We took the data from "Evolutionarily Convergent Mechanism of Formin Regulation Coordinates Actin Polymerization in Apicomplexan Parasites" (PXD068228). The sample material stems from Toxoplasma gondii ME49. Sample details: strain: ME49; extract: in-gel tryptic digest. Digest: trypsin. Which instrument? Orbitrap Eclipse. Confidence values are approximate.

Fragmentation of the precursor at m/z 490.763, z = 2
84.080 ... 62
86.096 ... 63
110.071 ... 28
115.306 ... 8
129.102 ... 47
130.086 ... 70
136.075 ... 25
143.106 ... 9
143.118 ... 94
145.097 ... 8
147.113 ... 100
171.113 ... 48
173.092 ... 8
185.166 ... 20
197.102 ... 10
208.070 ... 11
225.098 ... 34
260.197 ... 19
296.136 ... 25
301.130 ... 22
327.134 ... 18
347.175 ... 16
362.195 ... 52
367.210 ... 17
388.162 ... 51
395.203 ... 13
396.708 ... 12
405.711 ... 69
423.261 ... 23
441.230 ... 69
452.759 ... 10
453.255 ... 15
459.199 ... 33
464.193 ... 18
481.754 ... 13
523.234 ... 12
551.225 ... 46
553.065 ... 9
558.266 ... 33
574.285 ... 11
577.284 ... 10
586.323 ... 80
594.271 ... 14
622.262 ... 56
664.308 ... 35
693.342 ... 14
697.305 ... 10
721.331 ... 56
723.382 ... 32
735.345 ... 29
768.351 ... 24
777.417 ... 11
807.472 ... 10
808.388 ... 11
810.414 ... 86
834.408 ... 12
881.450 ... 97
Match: VASHYYIK [99%]
Calculated monoisotopic mass: 979.5127 Da; Matched intensity: 80%; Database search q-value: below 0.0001; Protein: Activating signal cointegrator 1 complex subunit 3 family 1 ASCC3L1, putative (TGME49_223390, S8G5E6); Location: 1041-1048; Protein's organism: Toxoplasma gondii; Neutral mass: 979.511 Da; Stretches of unproven order: none
Interpreted peaks: 84.080 Imm-K-NH3, 86.096 Imm-L/I, 110.071 Imm-H, 129.102 y1-H2O, 130.086 y1-NH3, 136.075 Imm-Y, 143.118 a2, 147.113 y1, 171.113 b2, 197.102 SH-CO internal, 225.098 SH internal, 260.197 y2, 296.136 ASH internal, 301.130 HY internal, 327.134 YY internal, 362.195 y5²⁺, 367.210 a4, 388.162 SHY internal, 395.203 b4, 396.708 y6-H2O²⁺, 405.711 y6²⁺, 423.261 y3, 441.230 y7²⁺, 459.199 ASHY internal, 464.193 HYY internal, 481.754 precursor-H2O²⁺, 551.225 SHYY internal, 558.266 b5, 586.323 y4, 721.331 b6, 723.382 y5, 810.414 y6, 834.408 b7, 881.450 y7